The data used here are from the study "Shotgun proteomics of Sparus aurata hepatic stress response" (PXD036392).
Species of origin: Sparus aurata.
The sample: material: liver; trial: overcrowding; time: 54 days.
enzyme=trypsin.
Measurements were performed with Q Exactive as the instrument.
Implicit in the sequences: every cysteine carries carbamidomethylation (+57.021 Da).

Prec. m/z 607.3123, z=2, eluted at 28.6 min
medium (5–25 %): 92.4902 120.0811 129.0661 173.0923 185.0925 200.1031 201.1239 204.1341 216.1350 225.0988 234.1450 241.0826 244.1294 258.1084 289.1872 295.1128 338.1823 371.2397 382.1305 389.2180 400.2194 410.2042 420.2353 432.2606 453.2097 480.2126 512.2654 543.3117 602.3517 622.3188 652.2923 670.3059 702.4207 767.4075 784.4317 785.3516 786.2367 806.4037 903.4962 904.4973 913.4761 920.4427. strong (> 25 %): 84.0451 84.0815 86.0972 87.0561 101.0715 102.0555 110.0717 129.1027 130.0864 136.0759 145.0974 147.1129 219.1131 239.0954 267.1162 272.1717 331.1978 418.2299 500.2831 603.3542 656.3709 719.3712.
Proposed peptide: TAQEQGVEVPR
Chance of being right: 90%
Modifications: none
Elemental formula: C50H84N16O19
Monoisotopic mass: 1212.6099 Da
Error: +0.2 ppm
Explained intensity: 20%
Bonds covered: 7 of 10
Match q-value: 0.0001
Protein match: Sestrin 2 (SESN2, A0A671UCS2)
Organism: Sparus aurata
Order not fixed by the main ion series: T1-A2, G6-V7, P10-R11
Identified fragments:
  84.05 immonium E-H2O
  101.07 immonium Q
  102.06 immonium E
  145.10 a2
  173.09 b2
  272.17 y2
  371.24 y3
  500.28 y4
  512.27 y9-H2O²⁺
  656.37 y6
  767.41 y7-NH3
  784.43 y7
  913.48 y8